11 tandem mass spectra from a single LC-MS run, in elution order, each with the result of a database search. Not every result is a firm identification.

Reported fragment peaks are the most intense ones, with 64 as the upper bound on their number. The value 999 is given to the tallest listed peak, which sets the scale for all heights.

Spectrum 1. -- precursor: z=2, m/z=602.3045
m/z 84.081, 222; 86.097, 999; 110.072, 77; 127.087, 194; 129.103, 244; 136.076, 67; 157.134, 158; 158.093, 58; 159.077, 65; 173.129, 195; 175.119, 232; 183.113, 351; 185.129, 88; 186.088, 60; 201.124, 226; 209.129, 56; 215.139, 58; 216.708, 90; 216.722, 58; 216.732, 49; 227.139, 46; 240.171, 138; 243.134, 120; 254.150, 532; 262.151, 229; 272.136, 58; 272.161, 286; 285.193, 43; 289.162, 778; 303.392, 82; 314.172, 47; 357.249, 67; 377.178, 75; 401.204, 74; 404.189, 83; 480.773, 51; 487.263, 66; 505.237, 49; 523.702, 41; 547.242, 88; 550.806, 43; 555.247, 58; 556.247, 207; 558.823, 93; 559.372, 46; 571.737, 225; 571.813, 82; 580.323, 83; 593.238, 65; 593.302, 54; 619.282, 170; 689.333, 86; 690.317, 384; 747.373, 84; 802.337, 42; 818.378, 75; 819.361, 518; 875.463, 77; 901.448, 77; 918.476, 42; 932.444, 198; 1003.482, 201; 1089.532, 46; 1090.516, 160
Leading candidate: ISALEANTN[Deamidated]NR, confident, 99%
Chemical formula: C48H82N16O20
Error: +4.4 ppm
Matched intensity: 65%
Marked peaks: 175.119 [y1]; 289.162 [y2]; 404.189 [y3]; 505.237 [y4]; 619.282 [y5]; 690.317 [y6]; 819.361 [y7]; 932.444 [y8]; 1003.482 [y9]; 1090.516 [y10]; 201.124 [b2]; 272.161 [b3]; 158.093 [y1-NH3]; 272.136 [y2-NH3]; 802.337 [y7-NH3]; 183.113 [b2-H2O]; 254.150 [b3-H2O]; 173.129 [a2]; 593.302 [p-H2O++]; 157.134 [internal-AL-CO]; 159.077 [internal-SA]; 185.129 [internal-AL]; 186.088 [internal-AN]; 215.139 [internal-LE-CO]; 243.134 [internal-LE]; 314.172 [internal-ALE]; 401.204 [internal-SALE]; 86.097 [imm L/I]

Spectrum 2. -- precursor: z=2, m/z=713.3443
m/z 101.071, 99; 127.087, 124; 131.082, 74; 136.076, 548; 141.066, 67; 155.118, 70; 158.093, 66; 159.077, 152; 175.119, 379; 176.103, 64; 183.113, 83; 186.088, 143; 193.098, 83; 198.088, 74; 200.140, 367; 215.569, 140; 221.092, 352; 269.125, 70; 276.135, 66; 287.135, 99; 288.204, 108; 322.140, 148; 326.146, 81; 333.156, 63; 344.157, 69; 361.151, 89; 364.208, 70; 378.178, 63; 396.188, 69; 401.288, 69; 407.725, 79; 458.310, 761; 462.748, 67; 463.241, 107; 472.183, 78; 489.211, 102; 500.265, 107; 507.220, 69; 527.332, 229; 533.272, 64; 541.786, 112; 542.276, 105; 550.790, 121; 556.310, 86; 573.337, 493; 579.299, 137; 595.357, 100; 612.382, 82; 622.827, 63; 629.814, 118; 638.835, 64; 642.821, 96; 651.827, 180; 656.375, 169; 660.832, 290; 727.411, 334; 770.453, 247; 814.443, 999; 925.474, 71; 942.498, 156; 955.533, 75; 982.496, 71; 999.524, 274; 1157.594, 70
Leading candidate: not identified

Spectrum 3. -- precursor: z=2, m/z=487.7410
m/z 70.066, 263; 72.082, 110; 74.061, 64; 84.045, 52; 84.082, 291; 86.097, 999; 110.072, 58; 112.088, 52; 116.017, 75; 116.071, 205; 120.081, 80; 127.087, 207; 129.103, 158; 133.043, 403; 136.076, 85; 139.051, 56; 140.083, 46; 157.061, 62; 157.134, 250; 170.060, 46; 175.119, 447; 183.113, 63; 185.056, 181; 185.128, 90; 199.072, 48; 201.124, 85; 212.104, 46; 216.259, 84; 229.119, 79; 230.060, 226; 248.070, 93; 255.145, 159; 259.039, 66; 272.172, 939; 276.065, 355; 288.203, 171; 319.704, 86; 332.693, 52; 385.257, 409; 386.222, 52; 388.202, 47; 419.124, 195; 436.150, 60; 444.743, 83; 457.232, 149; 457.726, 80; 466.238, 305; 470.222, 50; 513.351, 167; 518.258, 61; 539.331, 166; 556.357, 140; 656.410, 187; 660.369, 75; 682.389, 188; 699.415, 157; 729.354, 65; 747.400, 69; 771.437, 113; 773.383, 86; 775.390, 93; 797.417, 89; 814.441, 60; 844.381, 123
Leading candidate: C[Carbamidomethyl]DE[Carbamidomethyl]KIPR, leaning, 75% / something else, doubtful, 25%
Marked peaks: 175.119 [y1]; 272.172 [y2]; 385.257 [y3]; 513.351 [y4]; 699.415 [y5]; 814.441 [y6]; 276.065 [b2]; 255.145 [y2-NH3]; 682.389 [y5-NH3]; 797.417 [y6-NH3]; 133.043 [a1]; 248.070 [a2]; 70.066 [imm P]; 84.082 [imm K-NH3]; 86.097 [imm L/I]; 112.088 [imm R-NH3]

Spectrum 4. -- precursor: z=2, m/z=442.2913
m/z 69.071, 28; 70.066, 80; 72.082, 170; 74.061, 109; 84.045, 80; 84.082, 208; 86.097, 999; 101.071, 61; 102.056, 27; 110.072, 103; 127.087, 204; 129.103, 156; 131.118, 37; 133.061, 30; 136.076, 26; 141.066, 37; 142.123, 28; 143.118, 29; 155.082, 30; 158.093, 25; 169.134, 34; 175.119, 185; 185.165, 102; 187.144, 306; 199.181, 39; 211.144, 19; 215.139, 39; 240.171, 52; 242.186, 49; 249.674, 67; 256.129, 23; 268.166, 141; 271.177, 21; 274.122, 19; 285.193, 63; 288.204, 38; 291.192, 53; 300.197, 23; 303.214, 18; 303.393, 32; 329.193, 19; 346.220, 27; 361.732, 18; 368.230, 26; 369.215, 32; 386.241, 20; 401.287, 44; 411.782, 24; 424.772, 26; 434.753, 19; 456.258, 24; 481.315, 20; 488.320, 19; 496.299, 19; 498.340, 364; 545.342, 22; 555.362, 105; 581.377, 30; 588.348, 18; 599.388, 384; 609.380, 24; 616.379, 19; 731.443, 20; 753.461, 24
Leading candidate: LK[Carbamyl]TPLIR, fairly confident, 90%
Chemical formula: C40H74N12O10
Error: +3.3 ppm
Matched intensity: 54%
Marked peaks: 175.119 [y1]; 288.204 [y2]; 401.287 [y3]; 498.340 [y4]; 249.674 [y4++]; 599.388 [y5]; 300.197 [y5++]; 285.193 [b2]; 386.241 [b3]; 158.093 [y1-NH3]; 271.177 [y2-NH3]; 481.315 [y4-NH3]; 581.377 [y5-H2O]; 291.192 [y5-H2O++]; 753.461 [y6-NH3]; 268.166 [b2-NH3]; 368.230 [b3-H2O]; 369.215 [b3-NH3]; 211.144 [internal-PL]; 70.066 [imm P]; 74.061 [imm T]; 86.097 [imm L/I]

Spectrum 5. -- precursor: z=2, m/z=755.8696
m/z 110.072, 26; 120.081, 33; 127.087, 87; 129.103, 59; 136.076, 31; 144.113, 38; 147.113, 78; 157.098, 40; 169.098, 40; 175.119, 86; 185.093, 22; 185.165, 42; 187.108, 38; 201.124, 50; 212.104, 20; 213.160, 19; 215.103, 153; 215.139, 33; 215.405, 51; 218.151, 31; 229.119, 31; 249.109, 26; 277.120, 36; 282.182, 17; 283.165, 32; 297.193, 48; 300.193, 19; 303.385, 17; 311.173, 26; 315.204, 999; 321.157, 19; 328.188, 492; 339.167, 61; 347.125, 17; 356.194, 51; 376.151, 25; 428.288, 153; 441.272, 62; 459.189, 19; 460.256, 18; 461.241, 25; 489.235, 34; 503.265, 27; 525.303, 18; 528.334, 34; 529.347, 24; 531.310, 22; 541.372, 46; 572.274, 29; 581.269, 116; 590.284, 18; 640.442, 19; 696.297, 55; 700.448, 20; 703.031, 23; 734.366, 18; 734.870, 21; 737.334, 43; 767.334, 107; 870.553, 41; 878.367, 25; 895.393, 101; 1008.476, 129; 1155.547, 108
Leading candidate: SPK[Carbamyl]FLQADGGYER, fairly confident, 90%
Chemical formula: C66H99N19O22
Error: +2.3 ppm
Matched intensity: 24%
Marked peaks: 175.119 [y1]; 581.269 [y5]; 696.297 [y6]; 767.334 [y7]; 895.393 [y8]; 1008.476 [y9]; 1155.547 [y10]; 185.093 [b2]; 356.194 [b3]; 503.265 [b4]; 878.367 [y8-NH3]; 339.167 [b3-NH3]; 157.098 [a2]; 460.256 [internal-FLQA]; 120.081 [imm F]; 136.076 [imm Y]

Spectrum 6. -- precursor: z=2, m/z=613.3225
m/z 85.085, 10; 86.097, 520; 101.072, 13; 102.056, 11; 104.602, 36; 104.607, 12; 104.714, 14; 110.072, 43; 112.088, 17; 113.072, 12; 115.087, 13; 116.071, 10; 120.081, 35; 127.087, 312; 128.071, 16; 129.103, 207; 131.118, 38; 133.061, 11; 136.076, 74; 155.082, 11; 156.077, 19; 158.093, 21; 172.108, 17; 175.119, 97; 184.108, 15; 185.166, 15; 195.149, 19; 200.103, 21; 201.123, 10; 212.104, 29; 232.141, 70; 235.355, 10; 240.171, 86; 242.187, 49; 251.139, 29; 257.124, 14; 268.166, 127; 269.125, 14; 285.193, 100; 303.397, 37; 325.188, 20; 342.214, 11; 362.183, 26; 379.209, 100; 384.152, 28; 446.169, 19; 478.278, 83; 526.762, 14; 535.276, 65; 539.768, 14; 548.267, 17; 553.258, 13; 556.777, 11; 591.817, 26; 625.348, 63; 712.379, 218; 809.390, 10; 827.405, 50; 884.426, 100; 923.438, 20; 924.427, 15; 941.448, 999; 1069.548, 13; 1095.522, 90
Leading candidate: LK[Carbamyl]GGDSFVFGR, fairly confident, 85% / [Carbamyl]-LKGGDSFVFGR, doubtful, 5%
Chemical formula: C55H84N16O16
Error: +4.3 ppm
Matched intensity: 66%
Marked peaks (best match): 175.119 [y1]; 232.141 [y2]; 379.209 [y3]; 478.278 [y4]; 625.348 [y5]; 712.379 [y6]; 827.405 [y7]; 884.426 [y8]; 941.448 [y9]; 556.777 [y10++]; 285.193 [b2]; 342.214 [b3]; 158.093 [y1-NH3]; 362.183 [y3-NH3]; 809.390 [y7-H2O]; 923.438 [y9-H2O]; 924.427 [y9-NH3]; 1095.522 [y10-NH3]; 548.267 [y10-NH3++]; 268.166 [b2-NH3]; 325.188 [b3-NH3]; 86.097 [imm L/I]; 112.088 [imm R-NH3]; 120.081 [imm F]

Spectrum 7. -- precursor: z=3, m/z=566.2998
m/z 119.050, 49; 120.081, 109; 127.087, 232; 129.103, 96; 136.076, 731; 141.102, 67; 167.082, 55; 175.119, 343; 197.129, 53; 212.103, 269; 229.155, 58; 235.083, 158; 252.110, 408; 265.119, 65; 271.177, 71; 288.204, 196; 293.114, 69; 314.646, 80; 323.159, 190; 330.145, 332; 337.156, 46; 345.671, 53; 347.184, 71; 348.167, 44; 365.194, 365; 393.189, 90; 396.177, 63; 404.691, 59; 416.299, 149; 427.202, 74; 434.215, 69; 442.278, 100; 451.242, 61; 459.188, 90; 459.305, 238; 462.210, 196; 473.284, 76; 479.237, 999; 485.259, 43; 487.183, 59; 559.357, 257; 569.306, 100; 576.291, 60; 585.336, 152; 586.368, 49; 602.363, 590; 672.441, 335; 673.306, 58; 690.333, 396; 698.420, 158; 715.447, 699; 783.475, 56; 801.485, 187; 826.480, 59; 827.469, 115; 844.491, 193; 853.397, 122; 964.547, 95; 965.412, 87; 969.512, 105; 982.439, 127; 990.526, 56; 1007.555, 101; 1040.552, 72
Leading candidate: NHLNPNYELE[Carbamidomethyl]KLR, leaning, 75% / something else, doubtful, 25%
Marked peaks: 175.119 [y1]; 288.204 [y2]; 416.299 [y3]; 602.363 [y4]; 715.447 [y5]; 844.491 [y6]; 1007.555 [y7]; 252.110 [b2]; 365.194 [b3]; 479.237 [b4]; 576.291 [b5]; 690.333 [b6]; 345.671 [b6++]; 853.397 [b7]; 427.202 [b7++]; 982.439 [b8]; 271.177 [y2-NH3]; 585.336 [y4-NH3]; 698.420 [y5-NH3]; 826.480 [y6-H2O]; 827.469 [y6-NH3]; 990.526 [y7-NH3]; 235.083 [b2-NH3]; 347.184 [b3-H2O]; 348.167 [b3-NH3]; 462.210 [b4-NH3]; 673.306 [b6-NH3]; 337.156 [b6-NH3++]; 965.412 [b8-NH3]; 451.242 [a4]; 212.103 [internal-NP]; 265.119 [internal-YE-CO]; 293.114 [internal-YE]; 136.076 [imm Y]

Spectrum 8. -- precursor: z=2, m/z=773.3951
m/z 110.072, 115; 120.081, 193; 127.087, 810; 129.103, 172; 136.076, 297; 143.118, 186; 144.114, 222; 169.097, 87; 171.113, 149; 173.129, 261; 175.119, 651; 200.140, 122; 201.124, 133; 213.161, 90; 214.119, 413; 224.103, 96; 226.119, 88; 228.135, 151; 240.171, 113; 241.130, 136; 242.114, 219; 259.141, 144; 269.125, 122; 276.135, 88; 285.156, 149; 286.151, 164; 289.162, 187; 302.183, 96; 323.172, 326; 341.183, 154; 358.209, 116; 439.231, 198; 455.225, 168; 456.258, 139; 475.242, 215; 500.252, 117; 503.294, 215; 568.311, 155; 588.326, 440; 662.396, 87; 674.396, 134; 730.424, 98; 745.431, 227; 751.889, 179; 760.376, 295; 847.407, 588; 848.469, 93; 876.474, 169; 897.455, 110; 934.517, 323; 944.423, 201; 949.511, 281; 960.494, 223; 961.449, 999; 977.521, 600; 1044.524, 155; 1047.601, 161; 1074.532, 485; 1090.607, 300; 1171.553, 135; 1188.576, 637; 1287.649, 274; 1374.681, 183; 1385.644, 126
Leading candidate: K[Carbamyl]SVNLNSGDLWNR, leaning, 70% / [Carbamyl]-KSVNLNSGDLWNR, doubtful, 20%
Marked peaks (best match): 175.119 [y1]; 289.162 [y2]; 475.242 [y3]; 588.326 [y4]; 760.376 [y6]; 847.407 [y7]; 961.449 [y8]; 1074.532 [y9]; 1188.576 [y10]; 1287.649 [y11]; 1374.681 [y12]; 259.141 [b2]; 358.209 [b3]; 944.423 [y8-NH3]; 1171.553 [y10-NH3]; 241.130 [b2-H2O]; 242.114 [b2-NH3]; 341.183 [b3-NH3]; 455.225 [b4-NH3]; 568.311 [b5-NH3]; 144.114 [a1]; 200.140 [internal-NL-CO]; 214.119 [internal-VN]; 228.135 [internal-NL]

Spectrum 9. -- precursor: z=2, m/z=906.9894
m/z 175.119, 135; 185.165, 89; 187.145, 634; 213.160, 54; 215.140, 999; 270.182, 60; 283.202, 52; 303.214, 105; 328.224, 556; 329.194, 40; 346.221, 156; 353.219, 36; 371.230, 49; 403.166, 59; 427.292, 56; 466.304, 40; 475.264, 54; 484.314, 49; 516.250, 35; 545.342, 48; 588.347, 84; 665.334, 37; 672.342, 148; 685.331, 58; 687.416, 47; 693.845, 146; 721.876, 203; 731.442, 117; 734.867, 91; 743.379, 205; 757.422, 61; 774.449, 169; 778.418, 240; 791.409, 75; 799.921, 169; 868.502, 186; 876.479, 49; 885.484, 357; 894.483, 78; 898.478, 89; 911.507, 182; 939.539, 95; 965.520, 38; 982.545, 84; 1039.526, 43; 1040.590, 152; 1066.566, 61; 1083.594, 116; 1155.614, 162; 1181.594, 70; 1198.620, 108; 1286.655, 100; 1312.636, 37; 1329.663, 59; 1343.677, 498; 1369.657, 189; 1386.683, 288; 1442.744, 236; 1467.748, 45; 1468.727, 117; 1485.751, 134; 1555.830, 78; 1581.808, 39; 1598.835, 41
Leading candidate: [Carbamidomethyl]-TVIVGMDTAHSVLEKR, tentative, 60% / something else, tentative, 40%
Marked peaks: 175.119 [y1]; 303.214 [y2]; 545.342 [y4]; 731.442 [y6]; 868.502 [y7]; 939.539 [y8]; 1040.590 [y9]; 1155.614 [y10]; 1286.655 [y11]; 1343.677 [y12]; 672.342 [y12++]; 1442.744 [y13]; 721.876 [y13++]; 1555.830 [y14]; 778.418 [y14++]; 371.230 [b3]; 353.219 [b3-H2O]; 898.478 [p-NH3++]; 270.182 [internal-IVG]; 403.166 [internal-VGMD]

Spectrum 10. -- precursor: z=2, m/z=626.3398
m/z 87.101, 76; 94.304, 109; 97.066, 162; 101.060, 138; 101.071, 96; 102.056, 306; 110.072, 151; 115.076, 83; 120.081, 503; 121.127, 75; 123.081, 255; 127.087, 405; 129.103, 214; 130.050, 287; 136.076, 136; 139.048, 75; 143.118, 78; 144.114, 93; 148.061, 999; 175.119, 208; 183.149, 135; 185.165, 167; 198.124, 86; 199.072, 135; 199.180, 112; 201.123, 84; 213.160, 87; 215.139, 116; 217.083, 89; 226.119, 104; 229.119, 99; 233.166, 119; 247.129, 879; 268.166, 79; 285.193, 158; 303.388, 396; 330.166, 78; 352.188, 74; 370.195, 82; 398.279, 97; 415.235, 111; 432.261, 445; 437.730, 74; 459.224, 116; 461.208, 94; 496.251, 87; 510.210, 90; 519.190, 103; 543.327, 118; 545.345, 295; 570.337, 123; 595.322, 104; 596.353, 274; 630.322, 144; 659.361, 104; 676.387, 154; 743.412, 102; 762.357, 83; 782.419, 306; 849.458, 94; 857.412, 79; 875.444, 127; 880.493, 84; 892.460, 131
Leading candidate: FLK[Carbamyl]IMSEIVE, leaning, 80% / [Carbamyl]-FLKIMSEIVE, doubtful, 10%
Marked peaks (best match): 148.061 [y1]; 247.129 [y2]; 432.261 [b3]; 545.345 [b4]; 676.387 [b5]; 892.460 [b7]; 130.050 [y1-H2O]; 229.119 [y2-H2O]; 415.235 [b3-NH3]; 659.361 [b5-NH3]; 437.730 [b7-H2O++]; 233.166 [a2]; 330.166 [internal-SEI]; 398.279 [internal-LK[Carbamyl]I]; 461.208 [internal-IMSE]; 102.056 [imm E]; 120.081 [imm F]

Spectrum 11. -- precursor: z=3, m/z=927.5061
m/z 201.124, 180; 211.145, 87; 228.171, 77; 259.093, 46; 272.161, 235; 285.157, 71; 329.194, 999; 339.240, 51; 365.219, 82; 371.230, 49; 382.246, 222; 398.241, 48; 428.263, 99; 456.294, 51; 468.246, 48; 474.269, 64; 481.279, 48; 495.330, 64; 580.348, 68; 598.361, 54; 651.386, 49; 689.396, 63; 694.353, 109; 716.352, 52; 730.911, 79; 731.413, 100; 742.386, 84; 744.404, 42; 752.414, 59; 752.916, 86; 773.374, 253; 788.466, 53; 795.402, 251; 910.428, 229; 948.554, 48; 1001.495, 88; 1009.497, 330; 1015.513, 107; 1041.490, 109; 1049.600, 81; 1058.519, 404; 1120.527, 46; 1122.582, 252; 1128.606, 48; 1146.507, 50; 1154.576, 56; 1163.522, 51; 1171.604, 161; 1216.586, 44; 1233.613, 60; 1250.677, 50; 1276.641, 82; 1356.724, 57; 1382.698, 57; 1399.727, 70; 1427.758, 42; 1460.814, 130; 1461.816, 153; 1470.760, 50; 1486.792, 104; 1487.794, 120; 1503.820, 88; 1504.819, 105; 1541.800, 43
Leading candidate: TVAVNLAGIEGTLAAGK[hydroxyisobutyryl]IGGKGC[Carbamidomethyl]QVPGR, doubtful, 30% / something else, leaning, 70%
Marked peaks: 329.194 [y3]; 428.263 [y4]; 716.352 [y6]; 773.374 [y7]; 1015.513 [y10]; 1128.606 [y11]; 201.124 [b2]; 272.161 [b3]; 371.230 [b4]; 598.361 [b6]; 468.246 [b5-NH3]; 580.348 [b6-H2O]; 651.386 [b7-H2O]; 285.157 [internal-AVN]; 398.241 [internal-AVNL]

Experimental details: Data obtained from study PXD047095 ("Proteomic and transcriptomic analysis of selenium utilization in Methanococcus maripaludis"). The origin of the sample is Methanococcus maripaludis. Recorded for this sample: strain: JJ (DSM 2067); genome: CP026606; material: cells; medium: McSe medium. The proteins underwent trypsin digestion. Tandem mass spectra were obtained on Q Exactive by means of HCD fragmentation.